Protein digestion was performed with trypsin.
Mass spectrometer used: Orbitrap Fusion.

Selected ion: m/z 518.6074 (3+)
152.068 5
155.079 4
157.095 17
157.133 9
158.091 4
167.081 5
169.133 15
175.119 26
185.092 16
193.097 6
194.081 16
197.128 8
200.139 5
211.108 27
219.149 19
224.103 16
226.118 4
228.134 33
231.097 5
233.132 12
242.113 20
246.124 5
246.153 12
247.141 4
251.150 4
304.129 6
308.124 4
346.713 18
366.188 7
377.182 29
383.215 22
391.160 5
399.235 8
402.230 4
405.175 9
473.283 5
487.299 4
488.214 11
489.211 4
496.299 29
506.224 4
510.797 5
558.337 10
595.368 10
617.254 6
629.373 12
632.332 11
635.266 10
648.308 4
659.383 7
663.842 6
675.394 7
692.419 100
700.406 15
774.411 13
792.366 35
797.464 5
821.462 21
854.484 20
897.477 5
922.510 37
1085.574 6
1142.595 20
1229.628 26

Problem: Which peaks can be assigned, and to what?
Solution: y1-NH3 at 158.091, internal-PS-H2O at 167.081, internal-PV-CO at 169.133, y1 at 175.119, internal-PS at 185.092, internal-PV at 197.128, a2 at 200.139, b2-NH3 at 211.108, internal-PSG-H2O at 224.103, internal-QP at 226.118, b2 at 228.134, internal-TE at 231.097, internal-PSG at 242.113, y2 at 246.153, internal-LH at 251.150, internal-SGY at 308.124, y6²⁺ at 346.713, y3-NH3 at 366.188, y3 at 383.215, y7-H2O²⁺ at 402.230, internal-PSGY at 405.175, y4 at 496.299, internal-PSGYT at 506.224, y5 at 595.368, internal-PSGYTE at 635.266, y12²⁺ at 663.842, y6-NH3 at 675.394, y6 at 692.419, y7 at 821.462, y8 at 922.510, y9 at 1085.574, y10 at 1142.595, y11 at 1229.628

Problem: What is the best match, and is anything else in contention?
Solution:
  VQPSGYTEPVLHAR, probability 0.99

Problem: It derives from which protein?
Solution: Malate synthase G (glcB, Q5LPK9, Ruegeria pomeroyi), residues 692 to 705.

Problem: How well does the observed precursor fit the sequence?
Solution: A theoretical m/z of 518.6072 puts the error at +0.4 ppm.

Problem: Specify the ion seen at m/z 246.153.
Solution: Peak m/z 246.153 -> y2: the last 2 residues (AR), charge 1+.

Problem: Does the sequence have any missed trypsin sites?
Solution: None present.